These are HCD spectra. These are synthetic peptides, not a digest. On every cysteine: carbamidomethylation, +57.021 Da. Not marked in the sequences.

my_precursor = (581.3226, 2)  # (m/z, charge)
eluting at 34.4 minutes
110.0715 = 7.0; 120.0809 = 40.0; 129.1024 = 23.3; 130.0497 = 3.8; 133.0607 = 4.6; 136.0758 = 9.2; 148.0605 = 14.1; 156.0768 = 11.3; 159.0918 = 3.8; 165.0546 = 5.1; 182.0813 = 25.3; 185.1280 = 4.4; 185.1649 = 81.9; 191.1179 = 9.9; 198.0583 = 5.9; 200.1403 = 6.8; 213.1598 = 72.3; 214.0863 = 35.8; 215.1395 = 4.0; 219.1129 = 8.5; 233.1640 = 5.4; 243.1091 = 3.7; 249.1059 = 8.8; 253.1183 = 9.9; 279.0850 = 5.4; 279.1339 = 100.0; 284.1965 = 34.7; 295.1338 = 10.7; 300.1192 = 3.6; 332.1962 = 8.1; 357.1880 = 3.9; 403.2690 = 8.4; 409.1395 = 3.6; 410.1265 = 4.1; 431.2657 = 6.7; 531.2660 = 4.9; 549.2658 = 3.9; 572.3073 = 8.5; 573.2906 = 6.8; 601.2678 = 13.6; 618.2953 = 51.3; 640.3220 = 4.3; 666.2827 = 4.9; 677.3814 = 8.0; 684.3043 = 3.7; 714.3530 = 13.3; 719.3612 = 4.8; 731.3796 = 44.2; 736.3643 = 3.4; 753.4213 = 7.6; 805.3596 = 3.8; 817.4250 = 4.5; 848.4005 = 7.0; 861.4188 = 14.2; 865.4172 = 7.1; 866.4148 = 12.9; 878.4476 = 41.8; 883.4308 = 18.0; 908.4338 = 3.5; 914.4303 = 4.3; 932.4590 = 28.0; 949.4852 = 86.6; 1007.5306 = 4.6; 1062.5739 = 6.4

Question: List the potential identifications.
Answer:
* VLAFISRNQN | confident

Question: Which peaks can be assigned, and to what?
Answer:
- y1, 133.0607
- y4, 531.2660
- y5, 618.2953
- y6, 731.3796
- y7, 878.4476
- y8, 949.4852
- y9, 1062.5739
- b2, 213.1598
- b3, 284.1965
- b4, 431.2657
- y2-H2O, 243.1091
- y5-NH3, 601.2678
- y6-NH3, 714.3530
- y6-H2O²⁺, 357.1880
- y7-NH3, 861.4188
- y8-NH3, 932.4590
- a2, 185.1649
- a4, 403.2690
- int(LA), 185.1280
- int(AF-CO), 191.1179
- int(AF), 219.1129
- int(LAF), 332.1962
- immonium F, 120.0809

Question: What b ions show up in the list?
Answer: b2, b3 and b4.

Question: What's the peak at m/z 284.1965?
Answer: The ion b3 gives the peak at m/z 284.1965; it corresponds to the first 3 residues (VLA), charge 1+.

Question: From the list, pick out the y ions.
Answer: y1, y4, y5, y6, y7, y8 and y9.

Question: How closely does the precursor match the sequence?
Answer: The mass error is +0.4 ppm, as the calculated m/z is 581.3224.